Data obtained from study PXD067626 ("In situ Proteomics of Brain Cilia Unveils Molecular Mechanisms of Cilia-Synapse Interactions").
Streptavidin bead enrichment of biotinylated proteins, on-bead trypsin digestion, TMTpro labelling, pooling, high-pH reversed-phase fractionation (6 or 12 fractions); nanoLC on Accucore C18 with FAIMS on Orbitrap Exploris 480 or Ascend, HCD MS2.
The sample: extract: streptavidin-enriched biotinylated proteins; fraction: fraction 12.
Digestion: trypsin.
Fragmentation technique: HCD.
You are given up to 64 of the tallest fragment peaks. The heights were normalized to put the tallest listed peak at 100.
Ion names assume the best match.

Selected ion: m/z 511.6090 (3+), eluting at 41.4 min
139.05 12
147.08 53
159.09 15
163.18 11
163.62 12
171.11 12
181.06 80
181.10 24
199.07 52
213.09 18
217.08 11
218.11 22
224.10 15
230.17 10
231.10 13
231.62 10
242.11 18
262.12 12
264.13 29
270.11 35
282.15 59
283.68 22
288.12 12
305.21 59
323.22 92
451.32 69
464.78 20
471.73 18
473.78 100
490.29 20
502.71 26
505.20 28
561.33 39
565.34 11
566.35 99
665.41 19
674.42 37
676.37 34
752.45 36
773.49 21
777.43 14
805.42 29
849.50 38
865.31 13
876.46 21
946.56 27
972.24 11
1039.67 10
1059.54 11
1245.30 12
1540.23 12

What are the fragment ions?
- 199.07: b(2)-H2O
- 217.08: b(2)
- 264.13: int. PPS-H2O
- 270.11: b(3)-H2O
- 282.15: int. PPS
- 283.68: y(2)++
- 288.12: b(3)
- 305.21: tag ion
- 451.32: y(1)
- 464.78: y(6)-H2O++
- 473.78: y(6)++
- 566.35: y(2)
- 665.41: y(3)
- 752.45: y(4)
- 849.50: y(5)
- 946.56: y(6)

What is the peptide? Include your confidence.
{"(ac)-SSAPTTPPSVDK(tmtpro)": 0.99}

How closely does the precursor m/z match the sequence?
A theoretical m/z of 511.6091 puts the error at -0.2 ppm.

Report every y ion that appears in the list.
y1, y2, y3, y4, y5 and y6.

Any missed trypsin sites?
Missed sites: 0.